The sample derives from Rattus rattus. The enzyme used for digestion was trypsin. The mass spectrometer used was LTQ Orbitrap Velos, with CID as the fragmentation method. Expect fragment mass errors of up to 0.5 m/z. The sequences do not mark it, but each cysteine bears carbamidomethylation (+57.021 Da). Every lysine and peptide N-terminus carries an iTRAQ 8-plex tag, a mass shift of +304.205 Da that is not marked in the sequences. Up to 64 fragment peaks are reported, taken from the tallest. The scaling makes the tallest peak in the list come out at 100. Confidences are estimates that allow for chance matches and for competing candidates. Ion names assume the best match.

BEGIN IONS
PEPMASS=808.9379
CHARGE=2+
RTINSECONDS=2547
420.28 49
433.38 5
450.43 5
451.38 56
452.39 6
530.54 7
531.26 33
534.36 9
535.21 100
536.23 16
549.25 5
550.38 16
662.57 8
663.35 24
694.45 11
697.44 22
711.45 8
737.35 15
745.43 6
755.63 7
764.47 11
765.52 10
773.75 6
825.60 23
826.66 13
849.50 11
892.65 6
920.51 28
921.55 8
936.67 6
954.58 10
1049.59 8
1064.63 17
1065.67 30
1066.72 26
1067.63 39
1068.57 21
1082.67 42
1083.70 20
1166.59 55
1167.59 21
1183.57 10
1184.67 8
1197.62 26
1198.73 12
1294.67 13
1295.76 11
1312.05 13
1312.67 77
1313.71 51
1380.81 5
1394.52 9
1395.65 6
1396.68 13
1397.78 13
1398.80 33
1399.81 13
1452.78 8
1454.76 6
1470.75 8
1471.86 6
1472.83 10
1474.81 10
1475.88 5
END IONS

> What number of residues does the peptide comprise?
The peptide has 9 residues.

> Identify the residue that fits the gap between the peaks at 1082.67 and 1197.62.
The two peaks differ by 114.95; this matches aspartate (D), residue mass 115.03.

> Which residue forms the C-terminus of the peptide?
Lysine (K).

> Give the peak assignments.
mz,ion
535.21,b2
451.38,y1
1166.59,b8
420.28,b1
1082.67,y7
1067.63,b7
1065.67,y7-NH3
920.51,b6
1197.62,y8
663.35,b3
825.60,y5
697.44,y3
1167.59,b8 M+1
1068.57,b7 M+1
1083.70,y7 M+1
1064.63,y7-H2O
550.38,y2
536.23,b2 M+1
826.66,y5 M+1
1198.73,y8 M+1
849.50,b5
954.58,y6
1049.59,b7-H2O
921.55,b6 M+1
452.39,y1 M+1
936.67,y6-H2O
433.38,y1-H2O

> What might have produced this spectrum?
1. DDQEGAFVK, probability 99%

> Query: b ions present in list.
b1, b2, b3, b5, b6, b7 and b8.

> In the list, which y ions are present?
y1, y2, y3, y5, y6, y7 and y8.